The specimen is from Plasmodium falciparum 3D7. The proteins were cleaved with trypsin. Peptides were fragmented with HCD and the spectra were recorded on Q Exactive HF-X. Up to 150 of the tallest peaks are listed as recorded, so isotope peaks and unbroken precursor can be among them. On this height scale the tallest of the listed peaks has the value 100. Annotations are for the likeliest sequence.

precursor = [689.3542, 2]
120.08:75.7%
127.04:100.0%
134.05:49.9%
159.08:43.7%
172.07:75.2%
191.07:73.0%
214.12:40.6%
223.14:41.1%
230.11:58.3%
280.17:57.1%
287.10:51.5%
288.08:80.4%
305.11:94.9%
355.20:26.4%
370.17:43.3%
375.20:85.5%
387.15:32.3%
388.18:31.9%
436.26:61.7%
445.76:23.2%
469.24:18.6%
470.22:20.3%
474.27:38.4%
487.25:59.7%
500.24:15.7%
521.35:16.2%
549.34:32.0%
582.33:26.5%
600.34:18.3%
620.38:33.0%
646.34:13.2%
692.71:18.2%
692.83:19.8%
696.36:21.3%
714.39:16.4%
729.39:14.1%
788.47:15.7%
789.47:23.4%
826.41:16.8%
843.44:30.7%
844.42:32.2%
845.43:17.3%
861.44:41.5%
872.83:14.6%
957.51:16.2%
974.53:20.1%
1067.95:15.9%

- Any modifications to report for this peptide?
  No reportable modification.

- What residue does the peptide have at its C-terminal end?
  Aspartate (D)

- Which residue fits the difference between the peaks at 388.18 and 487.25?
  The difference is 99.07, which corresponds to valine (V), residue mass 99.07.

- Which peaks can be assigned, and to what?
    134.05 y1
  191.07 y2
  305.11 y3
  159.08 b2
  388.18 b4
  487.25 b5
  600.34 b6
  714.39 b7
  974.53 b9
  287.10 y3-H2O
  288.08 y3-NH3
  387.15 y4-NH3
  500.24 y5-NH3
  370.17 b4-H2O
  469.24 b5-H2O
  470.22 b5-NH3
  582.33 b6-H2O
  696.36 b7-H2O
  843.44 b8-H2O
  844.42 b8-NH3
  957.51 b9-NH3
  172.07 internal NG
  214.12 internal VN
  230.11 internal TQ
  375.20 internal LNF
  474.27 internal VLNF
  120.08 imm F
  845.43 b8-NH3 iso1

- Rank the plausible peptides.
  SATQVLNFLVNGD (99%)

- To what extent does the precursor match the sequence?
  The calculated m/z comes out at 689.3541, for an error of +0.2 ppm.

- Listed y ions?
  y1, y2 and y3.

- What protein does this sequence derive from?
  Peroxiredoxin (PF3D7_1027300, Q8IJD0), residues 147 to 159.